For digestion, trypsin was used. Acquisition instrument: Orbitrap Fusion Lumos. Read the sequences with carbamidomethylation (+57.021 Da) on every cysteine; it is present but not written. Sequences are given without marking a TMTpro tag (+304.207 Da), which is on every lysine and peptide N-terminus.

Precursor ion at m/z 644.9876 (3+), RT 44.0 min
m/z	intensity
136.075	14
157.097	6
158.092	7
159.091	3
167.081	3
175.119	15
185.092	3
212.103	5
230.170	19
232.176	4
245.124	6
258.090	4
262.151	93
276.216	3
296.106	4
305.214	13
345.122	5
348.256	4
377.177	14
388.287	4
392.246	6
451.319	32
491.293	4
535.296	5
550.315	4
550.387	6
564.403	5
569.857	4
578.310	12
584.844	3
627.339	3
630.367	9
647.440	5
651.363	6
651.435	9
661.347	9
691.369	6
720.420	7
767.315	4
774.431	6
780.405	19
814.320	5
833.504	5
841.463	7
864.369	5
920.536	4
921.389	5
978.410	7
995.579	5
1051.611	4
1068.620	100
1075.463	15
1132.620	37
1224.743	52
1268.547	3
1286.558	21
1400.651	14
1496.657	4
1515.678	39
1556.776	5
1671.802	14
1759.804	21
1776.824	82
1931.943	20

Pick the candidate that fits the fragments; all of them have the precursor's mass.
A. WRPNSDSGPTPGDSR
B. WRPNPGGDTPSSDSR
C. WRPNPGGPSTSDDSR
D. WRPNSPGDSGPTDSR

Answer: C

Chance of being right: 99%
Marked peaks: 262.151 (y2) | 1286.558 (y13) | 175.119 (y1) | 1075.463 (y11) | 377.177 (y3) | 1671.802 (b13) | 305.214 (whole tag) | 630.367 (b2-NH3) | 841.463 (b4-NH3) | 158.092 (y1-NH3) | 978.410 (y10) | 245.124 (y2-NH3) | 535.296 (b7^2) | 921.389 (y9) | 864.369 (y8) | 1556.776 (b12) | 212.103 (internal-PGG) | 767.315 (y7) | 491.293 (b1) | 1268.547 (y13-H2O) | 159.091 (W immonium) | 627.339 (b9^2)